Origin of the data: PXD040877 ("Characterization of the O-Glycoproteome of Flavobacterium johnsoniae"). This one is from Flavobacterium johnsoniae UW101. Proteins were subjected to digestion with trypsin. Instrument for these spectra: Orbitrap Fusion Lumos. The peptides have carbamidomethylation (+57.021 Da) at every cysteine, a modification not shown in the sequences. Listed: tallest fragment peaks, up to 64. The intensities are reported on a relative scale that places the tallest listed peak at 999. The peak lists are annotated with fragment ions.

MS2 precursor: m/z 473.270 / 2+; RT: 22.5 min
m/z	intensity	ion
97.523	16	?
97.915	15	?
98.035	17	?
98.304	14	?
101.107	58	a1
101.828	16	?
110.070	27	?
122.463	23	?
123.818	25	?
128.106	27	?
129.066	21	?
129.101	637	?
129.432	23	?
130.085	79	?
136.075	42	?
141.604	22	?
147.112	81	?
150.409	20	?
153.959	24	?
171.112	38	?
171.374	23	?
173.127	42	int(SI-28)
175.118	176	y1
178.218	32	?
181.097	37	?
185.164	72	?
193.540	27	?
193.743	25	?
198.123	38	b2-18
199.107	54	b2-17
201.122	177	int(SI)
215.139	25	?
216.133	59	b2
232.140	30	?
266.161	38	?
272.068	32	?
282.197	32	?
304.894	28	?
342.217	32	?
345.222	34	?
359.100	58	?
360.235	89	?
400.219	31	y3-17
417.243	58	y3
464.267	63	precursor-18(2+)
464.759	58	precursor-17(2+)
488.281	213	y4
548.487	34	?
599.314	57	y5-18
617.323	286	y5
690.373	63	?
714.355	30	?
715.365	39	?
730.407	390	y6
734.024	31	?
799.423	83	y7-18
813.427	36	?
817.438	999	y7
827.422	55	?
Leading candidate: KSIEALER (confidence 0.50); or KSLEAIER (confidence 0.50)
Leucine and isoleucine cannot be told apart here.
Precursor neutral mass: 944.525 Da